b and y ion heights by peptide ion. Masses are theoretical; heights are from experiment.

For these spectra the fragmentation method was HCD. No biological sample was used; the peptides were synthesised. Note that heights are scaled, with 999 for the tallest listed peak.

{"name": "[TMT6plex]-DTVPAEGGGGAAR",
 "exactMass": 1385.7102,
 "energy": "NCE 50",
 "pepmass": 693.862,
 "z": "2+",
 "peak_mz": [175.119, 246.156, 317.193, 345.197, 374.215, 431.236, 446.245, 488.258, 545.313, 642.366, 674.322, 713.403, 745.359, 842.411, 941.480, 1042.528],
 "intensity": [539, 60, 30, 999, 100, 40, 769, 40, 490, 30, 50, 100, 50, 160, 20, 50],
 "assignment": ["y1", "y2", "y3", "b1", "y4", "y5", "b2", "y6", "b3", "b4", "y8", "b5", "y9", "y10", "y11", "y12"]}

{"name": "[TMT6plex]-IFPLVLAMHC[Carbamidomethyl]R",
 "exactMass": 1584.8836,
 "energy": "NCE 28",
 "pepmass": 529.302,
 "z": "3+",
 "peak_mz": [175.119, 236.608, 302.128, 335.150, 337.647, 343.254, 394.189, 443.723, 472.209, 490.323, 548.791, 587.375, 603.249, 622.326, 626.378, 674.286, 700.460, 706.393, 787.370, 799.528, 886.439, 912.612, 983.649, 999.523, 1114.690],
 "intensity": [50, 140, 230, 180, 370, 70, 729, 200, 529, 659, 30, 20, 639, 20, 40, 889, 999, 10, 599, 759, 150, 70, 50, 20, 20],
 "assignment": ["y1", "y3++", "y4++", "y2", "y5++", "b1", "y6++", "y7++", "y3", "b2", "y9++", "b3", "y4", "y10++", "b9++", "y5", "b4", "b10++", "y6", "b5", "y7", "b6", "b7", "y8", "b8"]}

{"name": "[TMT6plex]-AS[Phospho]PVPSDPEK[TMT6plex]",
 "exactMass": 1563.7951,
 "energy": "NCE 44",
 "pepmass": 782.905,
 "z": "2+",
 "peak_mz": [301.207, 376.276, 468.206, 505.318, 602.371, 664.327, 717.398, 804.430, 901.483],
 "intensity": [400, 529, 40, 90, 999, 10, 30, 20, 120],
 "assignment": ["b1", "y1", "b2", "y2", "y3", "b4", "y4", "y5", "y6"]}

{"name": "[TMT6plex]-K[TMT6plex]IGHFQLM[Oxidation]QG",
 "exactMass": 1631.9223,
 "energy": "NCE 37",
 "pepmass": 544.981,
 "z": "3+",
 "peak_mz": [204.098, 294.218, 350.760, 351.133, 379.270, 447.800, 521.334, 585.363, 587.428, 641.905, 700.512, 715.423, 757.534, 894.593],
 "intensity": [70, 40, 30, 50, 130, 999, 669, 829, 40, 130, 10, 10, 30, 20],
 "assignment": ["y2", "b1++", "b2++", "y3", "b3++", "b4++", "b5++", "b6++", "b1", "b7++", "b2", "b8++", "b3", "b4"]}

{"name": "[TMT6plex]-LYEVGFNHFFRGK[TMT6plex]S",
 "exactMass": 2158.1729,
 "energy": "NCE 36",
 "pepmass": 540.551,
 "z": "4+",
 "peak_mz": [338.719, 343.254, 369.880, 407.895, 412.253, 456.917, 475.924, 485.787, 506.318, 508.947, 520.329, 554.317, 595.314, 611.338, 635.360, 684.872, 685.384, 713.383, 734.429, 762.917, 791.450, 827.439, 908.970, 938.518, 1052.561],
 "intensity": [20, 220, 180, 70, 120, 70, 170, 450, 460, 90, 60, 500, 30, 579, 999, 200, 190, 759, 110, 130, 300, 30, 20, 40, 50],
 "assignment": ["y4++", "b1", "y7+++", "y8+++", "y5++", "y9+++", "y10+++", "y6++", "b2", "y11+++", "y3", "y7++", "b8++", "y8++", "b3", "y9++", "b13+++", "y10++", "b4", "y11++", "b5", "y12++", "y13++", "b6", "b7"]}

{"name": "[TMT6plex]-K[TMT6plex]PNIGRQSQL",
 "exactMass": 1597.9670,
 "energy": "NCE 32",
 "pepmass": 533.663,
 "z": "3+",
 "peak_mz": [132.102, 294.218, 399.766, 456.308, 484.818, 506.780, 562.869, 587.428, 670.414, 688.374, 734.443, 801.458, 1012.553],
 "intensity": [57, 999, 114, 114, 86, 200, 86, 171, 29, 86, 29, 29, 314],
 "assignment": ["y1", "b1++", "b3++", "b4++", "b5++", "y9++", "b6++", "b1", "b8++", "y6", "b9++", "y7", "y9"]}

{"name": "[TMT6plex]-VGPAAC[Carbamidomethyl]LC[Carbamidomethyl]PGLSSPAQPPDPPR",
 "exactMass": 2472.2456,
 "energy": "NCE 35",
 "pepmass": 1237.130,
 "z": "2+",
 "peak_mz": [175.119, 272.172, 329.239, 369.224, 386.260, 554.350, 625.387, 678.357, 785.418, 898.502, 974.505, 1058.532, 1061.537, 1148.569, 1212.607, 1318.675, 1325.691, 1412.723, 1415.728, 1499.755, 1575.758, 1667.845, 1688.842, 1795.903, 1848.873],
 "intensity": [160, 20, 90, 999, 50, 60, 60, 80, 80, 60, 30, 130, 20, 20, 20, 10, 40, 30, 100, 40, 30, 20, 10, 60, 10],
 "assignment": ["y1", "y2", "b1", "y3", "b2", "b4", "b5", "y6", "b6", "b7", "y9", "b8", "y10", "y11", "b10", "y13", "b11", "b12", "y14", "b13", "y15", "b15", "y16", "b16", "y17"]}

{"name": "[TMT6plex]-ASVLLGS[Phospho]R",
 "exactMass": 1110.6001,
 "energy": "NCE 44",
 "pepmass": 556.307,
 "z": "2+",
 "peak_mz": [175.119, 301.207, 388.239, 487.308, 600.392, 770.497],
 "intensity": [340, 240, 480, 999, 969, 30],
 "assignment": ["y1", "b1", "b2", "b3", "b4", "b6"]}

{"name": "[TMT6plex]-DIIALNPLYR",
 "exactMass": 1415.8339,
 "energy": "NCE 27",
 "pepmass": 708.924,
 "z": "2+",
 "peak_mz": [175.119, 338.182, 345.197, 458.281, 548.319, 571.365, 642.402, 662.362, 755.486, 775.446, 846.483, 869.529, 959.567, 1072.651, 1079.666, 1242.729],
 "intensity": [500, 70, 649, 519, 230, 500, 370, 190, 420, 200, 519, 999, 579, 549, 240, 240],
 "assignment": ["y1", "y2", "b1", "b2", "y4", "b3", "b4", "y5", "b5", "y6", "y7", "b6", "y8", "y9", "b8", "b9"]}

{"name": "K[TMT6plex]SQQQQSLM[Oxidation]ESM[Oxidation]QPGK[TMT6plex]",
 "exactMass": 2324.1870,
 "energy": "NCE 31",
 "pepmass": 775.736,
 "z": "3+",
 "peak_mz": [265.679, 376.276, 415.240, 433.297, 522.785, 530.350, 573.356, 579.327, 652.845, 658.409, 701.414, 805.444, 829.473, 892.476, 957.531, 1021.519, 1044.564, 1157.648, 1168.554, 1304.683, 1433.726],
 "intensity": [38, 75, 57, 57, 57, 999, 75, 38, 75, 94, 132, 94, 151, 151, 245, 94, 75, 132, 94, 75, 75],
 "assignment": ["y3++", "y1", "b5++", "y2", "b7++", "y3", "b3", "b8++", "b9++", "y4", "b4", "y5", "b5", "y6", "b6", "y7", "b7", "b8", "y8", "b9", "b10"]}

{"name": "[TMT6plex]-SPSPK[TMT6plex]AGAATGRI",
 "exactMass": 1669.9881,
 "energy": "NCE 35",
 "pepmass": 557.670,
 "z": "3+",
 "peak_mz": [317.202, 478.302, 501.287, 513.821, 542.332, 577.850, 585.861, 613.369, 645.368, 663.893, 677.904, 692.403, 716.405],
 "intensity": [845, 307, 154, 307, 230, 384, 384, 384, 154, 154, 999, 154, 77],
 "assignment": ["b1", "b5++", "b3", "b6++", "b7++", "b8++", "y10++", "b9++", "y7", "b10++", "y12++", "b11++", "y8"]}

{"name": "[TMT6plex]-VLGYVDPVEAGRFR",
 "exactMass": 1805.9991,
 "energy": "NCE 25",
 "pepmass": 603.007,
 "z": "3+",
 "peak_mz": [175.119, 303.677, 329.239, 442.323, 466.259, 499.344, 523.773, 662.407, 683.349, 735.390, 739.891, 761.476, 816.951, 876.503, 931.511],
 "intensity": [20, 30, 30, 20, 999, 20, 10, 40, 10, 20, 20, 20, 10, 500, 10],
 "assignment": ["y1", "y5++", "b1", "b2", "y8++", "b3", "y9++", "b4", "y12++", "y6", "y13++", "b5", "b13++", "b6", "y8"]}